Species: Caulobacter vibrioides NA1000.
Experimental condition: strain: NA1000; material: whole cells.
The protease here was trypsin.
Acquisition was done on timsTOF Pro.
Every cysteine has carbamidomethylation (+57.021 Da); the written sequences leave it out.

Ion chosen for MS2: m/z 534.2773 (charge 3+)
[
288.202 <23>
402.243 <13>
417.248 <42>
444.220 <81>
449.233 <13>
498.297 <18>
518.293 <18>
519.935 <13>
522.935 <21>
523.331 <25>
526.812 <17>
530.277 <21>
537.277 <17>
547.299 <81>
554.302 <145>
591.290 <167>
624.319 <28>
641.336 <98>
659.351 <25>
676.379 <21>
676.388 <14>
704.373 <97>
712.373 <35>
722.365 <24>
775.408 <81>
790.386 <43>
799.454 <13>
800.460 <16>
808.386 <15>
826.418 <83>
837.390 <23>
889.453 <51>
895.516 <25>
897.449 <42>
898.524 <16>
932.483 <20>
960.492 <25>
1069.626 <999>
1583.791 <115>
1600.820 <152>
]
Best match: TRADFLANASHELR [near certain, 99%]
Modifications: none
Calculated mass: 1599.8118 Da
Bonds covered: 9 of 13
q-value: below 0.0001
Source protein: histidine kinase (phoR, A0A0H3C6G0)
Protein positions: 201-214
Protein's organism: Caulobacter vibrioides
Neutral mass: 1599.810 Da
Fragment assignments: 288.202 is y2, 417.248 is y3, 554.302 is y4, 641.336 is y5, 712.373 is y6, 826.418 is y7, 897.449 is y8, 449.233 is y8++, 444.220 is b4, 591.290 is b5, 704.373 is b6, 775.408 is b7, 889.453 is b8, 960.492 is b9, 537.277 is y4-NH3, 624.319 is y5-NH3, 676.379 is a6, 1600.820 is p